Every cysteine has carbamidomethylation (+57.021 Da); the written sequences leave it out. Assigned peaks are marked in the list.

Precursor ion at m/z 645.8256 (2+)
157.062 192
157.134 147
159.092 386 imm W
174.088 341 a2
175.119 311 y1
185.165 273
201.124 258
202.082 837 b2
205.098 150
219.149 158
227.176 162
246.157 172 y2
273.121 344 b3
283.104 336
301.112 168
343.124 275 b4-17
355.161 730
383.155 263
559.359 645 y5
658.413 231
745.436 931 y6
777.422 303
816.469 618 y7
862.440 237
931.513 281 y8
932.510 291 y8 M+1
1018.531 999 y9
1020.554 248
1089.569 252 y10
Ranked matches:
1. NSASDAWTLVAR: very high
PTMs: none
Molecular formula: C55H87N17O19
Backbone bonds with an ion: 8 of 11
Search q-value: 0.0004
Protein match: Expansin-like EG45 domain-containing protein (THAPSDRAFT_bd861, B8LEH9)
Observed mass: 1289.637 Da

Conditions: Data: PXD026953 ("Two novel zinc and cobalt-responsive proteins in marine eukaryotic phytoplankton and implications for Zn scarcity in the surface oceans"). Protease for the digest: trypsin. MS instrument: Q Exactive.